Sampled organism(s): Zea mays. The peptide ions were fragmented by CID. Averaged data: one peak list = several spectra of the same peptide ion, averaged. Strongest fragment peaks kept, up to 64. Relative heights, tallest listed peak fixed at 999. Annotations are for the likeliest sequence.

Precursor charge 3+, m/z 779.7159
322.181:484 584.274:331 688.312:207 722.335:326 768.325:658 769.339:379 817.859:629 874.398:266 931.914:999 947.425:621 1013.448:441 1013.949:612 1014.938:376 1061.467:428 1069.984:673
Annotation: 322.181 [y2] | 584.274 [y4] | 688.312 [y12++] | 768.325 [y13++] | 817.859 [y14++] | 874.398 [y15++] | 931.914 [y16++] | 947.425 [y7] | 1013.448 [y17++] | 1013.949 [y17++ 13C] | 1061.467 [y8] | 1069.984 [y18++]
Likeliest peptide: VVLYDLVC[Carbamidomethyl]AGSVNPEHFDFR
Assignment confidence: 99%
Not ruled out: none
Formula: C106H157N27O31S
Bond coverage: 11 of 19
Stretches of unproven order: A9-V12, P14-H16, F17-D18, F19-R20